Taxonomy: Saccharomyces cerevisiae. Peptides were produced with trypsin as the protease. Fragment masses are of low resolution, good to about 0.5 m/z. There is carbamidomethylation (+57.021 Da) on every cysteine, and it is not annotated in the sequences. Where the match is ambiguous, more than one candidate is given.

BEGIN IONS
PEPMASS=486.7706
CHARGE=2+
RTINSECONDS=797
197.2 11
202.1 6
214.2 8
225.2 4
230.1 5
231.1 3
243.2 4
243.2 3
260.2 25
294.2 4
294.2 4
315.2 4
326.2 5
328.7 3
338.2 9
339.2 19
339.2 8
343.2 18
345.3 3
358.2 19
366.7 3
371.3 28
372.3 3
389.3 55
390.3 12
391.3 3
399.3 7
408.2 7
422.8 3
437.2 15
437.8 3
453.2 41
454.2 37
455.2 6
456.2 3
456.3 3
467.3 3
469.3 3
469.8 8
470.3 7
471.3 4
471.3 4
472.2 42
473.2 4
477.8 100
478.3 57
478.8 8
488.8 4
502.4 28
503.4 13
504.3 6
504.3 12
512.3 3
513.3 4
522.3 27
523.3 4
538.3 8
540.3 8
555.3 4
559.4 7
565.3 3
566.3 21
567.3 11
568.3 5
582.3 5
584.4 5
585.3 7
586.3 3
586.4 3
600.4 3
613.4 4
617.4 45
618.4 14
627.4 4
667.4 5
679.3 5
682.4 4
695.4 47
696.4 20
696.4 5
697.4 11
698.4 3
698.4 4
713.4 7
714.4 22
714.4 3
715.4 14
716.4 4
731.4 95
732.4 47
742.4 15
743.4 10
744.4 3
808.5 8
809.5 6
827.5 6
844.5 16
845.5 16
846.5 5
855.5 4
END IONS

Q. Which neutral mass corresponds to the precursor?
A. First m/z − 1.00728, then × 2: 971.527 Da.

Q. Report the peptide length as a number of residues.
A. Its length is 8 residues.

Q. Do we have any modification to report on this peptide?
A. None to report.

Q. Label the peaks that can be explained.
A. 477.8 prec-18^2+, 731.4 y6, 389.3 y3, 695.4 b6-18, 732.4 y6 iso1, 617.4 y5, 453.2 b4-18, 502.4 y4, 371.3 y3-18, 260.2 y2, 714.4 y6-17, 566.3 b5-18, 339.2 b3-17, 844.5 y7, 618.4 y5 iso1, 503.4 y4 iso1, 390.3 y3 iso1, 338.2 b3-18, 214.2 a2, 808.5 b7-18, 827.5 y7-17, 584.4 b5, 225.2 b2-17, 600.4 y5-17

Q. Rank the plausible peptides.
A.
* QLNDIELK | 99%

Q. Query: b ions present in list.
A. b5.

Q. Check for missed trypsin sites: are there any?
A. No missed sites.

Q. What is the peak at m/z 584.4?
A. The annotation at m/z 584.4 is b5, which stands for the first 5 residues (QLNDI), charge 1+.

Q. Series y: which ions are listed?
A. y2, y3, y4, y5, y6 and y7.